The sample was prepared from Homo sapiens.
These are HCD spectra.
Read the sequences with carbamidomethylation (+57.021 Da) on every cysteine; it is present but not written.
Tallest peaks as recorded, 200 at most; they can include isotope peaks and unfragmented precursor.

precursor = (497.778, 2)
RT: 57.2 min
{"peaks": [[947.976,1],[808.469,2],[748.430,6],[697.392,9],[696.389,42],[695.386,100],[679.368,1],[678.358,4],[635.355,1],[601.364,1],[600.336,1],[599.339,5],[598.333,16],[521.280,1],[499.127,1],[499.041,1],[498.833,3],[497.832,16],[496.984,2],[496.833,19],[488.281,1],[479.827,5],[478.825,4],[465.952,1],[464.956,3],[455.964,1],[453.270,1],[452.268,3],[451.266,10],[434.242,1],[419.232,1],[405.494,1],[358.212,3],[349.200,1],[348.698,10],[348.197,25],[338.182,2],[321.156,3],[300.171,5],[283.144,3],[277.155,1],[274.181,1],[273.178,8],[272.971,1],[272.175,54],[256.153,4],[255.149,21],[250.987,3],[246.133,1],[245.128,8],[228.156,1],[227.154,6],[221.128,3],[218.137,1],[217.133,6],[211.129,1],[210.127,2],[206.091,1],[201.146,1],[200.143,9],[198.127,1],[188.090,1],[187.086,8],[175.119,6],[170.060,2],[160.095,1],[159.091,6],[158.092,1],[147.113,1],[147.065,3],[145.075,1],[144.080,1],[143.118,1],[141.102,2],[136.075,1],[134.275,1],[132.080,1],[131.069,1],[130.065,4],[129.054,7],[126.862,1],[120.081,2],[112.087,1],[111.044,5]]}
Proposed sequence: WIPFIYR
Match confidence: 99%
Alternatives: none found
Molecular formula: C52H71N11O9; Calculated mass: 993.5436 Da; Matched intensity: 69%; Bonds covered: 6 of 6; Species: Homo sapiens; Observed mass: 993.541 Da
Matched peaks:
112.087 → imm R-NH3
120.081 → imm F
136.075 → imm Y
158.092 → y(1)-NH3
159.091 → imm W
160.095 → imm W isotope
175.119 → y(1)
217.133 → PF-CO internal
218.137 → PF-CO internal isotope
245.128 → PF internal
246.133 → PF internal isotope
272.175 → a(2)
273.178 → a(2) isotope
274.181 → a(2) 2nd isotope
277.155 → IY internal
300.171 → b(2)
321.156 → y(2)-NH3
338.182 → y(2)
348.197 → y(5) 2+
348.698 → y(5) 2+ isotope
349.200 → y(5) 2+ 2nd isotope
358.212 → IPF internal
434.242 → y(3)-NH3
451.266 → y(3)
452.268 → y(3) isotope
453.270 → y(3) 2nd isotope
598.333 → y(4)
599.339 → y(4) isotope
678.358 → y(5)-NH3
679.368 → y(5)-NH3 isotope
695.386 → y(5)
696.389 → y(5) isotope
697.392 → y(5) 2nd isotope
808.469 → y(6)